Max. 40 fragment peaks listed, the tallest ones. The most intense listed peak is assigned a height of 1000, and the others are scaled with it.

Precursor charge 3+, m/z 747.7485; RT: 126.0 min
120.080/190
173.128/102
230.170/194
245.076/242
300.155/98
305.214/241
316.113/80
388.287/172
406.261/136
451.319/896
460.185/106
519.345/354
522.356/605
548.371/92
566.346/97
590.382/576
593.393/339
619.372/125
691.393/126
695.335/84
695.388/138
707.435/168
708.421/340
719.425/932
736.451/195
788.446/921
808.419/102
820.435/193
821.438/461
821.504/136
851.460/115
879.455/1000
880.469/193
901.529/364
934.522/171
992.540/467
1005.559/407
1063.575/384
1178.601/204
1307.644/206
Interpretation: (+304.21)-TIAEC(+57.02)LADELIN(+0.98)AAK(+304.21), firm, 98%
Chemical formula: C85[13C]14H167N19[15N]4O32S; Theoretical neutral mass: 2240.2219 Da; Error: +0.8 ppm; Observed mass: 2240.224 Da; Residues whose order the peaks leave open: none
Fragment annotation:
120.080/190 [unassigned]
173.128/102 [unassigned]
230.170/194 [unassigned]
245.076/242 [int(DE)]
300.155/98 [int(LAD)]
305.214/241 [intact tag]
316.113/80 [int(ADE)]
388.287/172 [unassigned]
406.261/136 [b1]
451.319/896 [y1]
460.185/106 [int(C(+57.02)LAD)]
519.345/354 [b2]
522.356/605 [y2]
548.371/92 [unassigned]
566.346/97 [unassigned]
590.382/576 [b3]
593.393/339 [y3]
619.372/125 [unassigned]
691.393/126 [y4-NH3]
695.335/84 [unassigned]
695.388/138 [unassigned]
707.435/168 [unassigned]
708.421/340 [y4]
719.425/932 [b4]
736.451/195 [unassigned]
788.446/921 [unassigned]
808.419/102 [unassigned]
820.435/193 [unassigned]
821.438/461 [unassigned]
821.504/136 [y5]
851.460/115 [a5]
879.455/1000 [b5]
880.469/193 [unassigned]
901.529/364 [unassigned]
934.522/171 [unassigned]
992.540/467 [b6]
1005.559/407 [unassigned]
1063.575/384 [b7]
1178.601/204 [b8]
1307.644/206 [b9]

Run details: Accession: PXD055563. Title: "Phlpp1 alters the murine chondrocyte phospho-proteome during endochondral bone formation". Sample species: Mus musculus. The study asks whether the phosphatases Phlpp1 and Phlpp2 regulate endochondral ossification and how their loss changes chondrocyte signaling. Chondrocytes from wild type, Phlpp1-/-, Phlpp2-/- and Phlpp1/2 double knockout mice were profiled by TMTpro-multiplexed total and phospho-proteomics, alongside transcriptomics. The sample: material: chondrocytes; extract: total protein (unenriched); fraction: 11. The peptides result from digestion with trypsin. Spectra from Orbitrap Fusion Lumos.